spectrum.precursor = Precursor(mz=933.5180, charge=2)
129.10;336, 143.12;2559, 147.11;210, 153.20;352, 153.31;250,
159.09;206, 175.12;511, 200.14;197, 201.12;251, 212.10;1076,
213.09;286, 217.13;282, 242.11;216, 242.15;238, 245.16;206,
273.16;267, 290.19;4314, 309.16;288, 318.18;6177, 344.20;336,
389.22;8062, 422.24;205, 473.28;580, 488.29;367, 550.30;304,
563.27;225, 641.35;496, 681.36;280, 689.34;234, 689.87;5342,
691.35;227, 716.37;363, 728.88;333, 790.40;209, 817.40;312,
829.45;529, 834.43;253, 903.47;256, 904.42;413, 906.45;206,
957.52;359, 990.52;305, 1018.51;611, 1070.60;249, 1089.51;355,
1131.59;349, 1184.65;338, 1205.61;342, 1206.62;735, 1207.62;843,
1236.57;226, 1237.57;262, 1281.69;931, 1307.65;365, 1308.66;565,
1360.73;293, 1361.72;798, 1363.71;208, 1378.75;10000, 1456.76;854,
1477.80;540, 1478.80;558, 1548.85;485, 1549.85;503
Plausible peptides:
#1 (cam)-LFAVPPNLQLNEQGLR (moderate, 70%)
#2 something unlisted (very low, 30%)
Observed mass: 1865.021 Da
Peak assignments:
129.10;336 <unassigned>, 143.12;2559 <a1>, 147.11;210 <unassigned>, 153.20;352 <unassigned>, 153.31;250 <unassigned>,
159.09;206 <unassigned>, 175.12;511 <y1>, 200.14;197 <unassigned>, 201.12;251 <unassigned>, 212.10;1076 <internal PN>,
213.09;286 <unassigned>, 217.13;282 <unassigned>, 242.11;216 <unassigned>, 242.15;238 <internal LQ>, 245.16;206 <unassigned>,
273.16;267 <unassigned>, 290.19;4314 <a2>, 309.16;288 <internal PPN>, 318.18;6177 <b2>, 344.20;336 <unassigned>,
389.22;8062 <b3>, 422.24;205 <internal PPNL>, 473.28;580 <y4>, 488.29;367 <b4>, 550.30;304 <internal PPNLQ>,
563.27;225 <unassigned>, 641.35;496 <y11++>, 681.36;280 <y12-NH3++>, 689.34;234 <unassigned>, 689.87;5342 <y12++>,
691.35;227 <unassigned>, 716.37;363 <y6>, 728.88;333 <unassigned>, 790.40;209 <unassigned>, 817.40;312 <unassigned>,
829.45;529 <y7>, 834.43;253 <unassigned>, 903.47;256 <unassigned>, 904.42;413 <unassigned>, 906.45;206 <unassigned>,
957.52;359 <y8>, 990.52;305 <unassigned>, 1018.51;611 <unassigned>, 1070.60;249 <y9>, 1089.51;355 <unassigned>,
1131.59;349 <unassigned>, 1184.65;338 <y10>, 1205.61;342 <unassigned>, 1206.62;735 <unassigned>, 1207.62;843 <unassigned>,
1236.57;226 <unassigned>, 1237.57;262 <unassigned>, 1281.69;931 <y11>, 1307.65;365 <unassigned>, 1308.66;565 <unassigned>,
1360.73;293 <y12-H2O>, 1361.72;798 <y12-NH3>, 1363.71;208 <unassigned>, 1378.75;10000 <y12>, 1456.76;854 <unassigned>,
1477.80;540 <y13>, 1478.80;558 <y13 isotope>, 1548.85;485 <y14>, 1549.85;503 <y14 isotope>

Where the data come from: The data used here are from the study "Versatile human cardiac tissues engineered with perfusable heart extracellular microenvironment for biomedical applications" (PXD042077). Taxonomy: Sus scrofa domesticus. The proteins underwent trypsin digestion. Data were collected with HCD fragmentation on Q Exactive HF.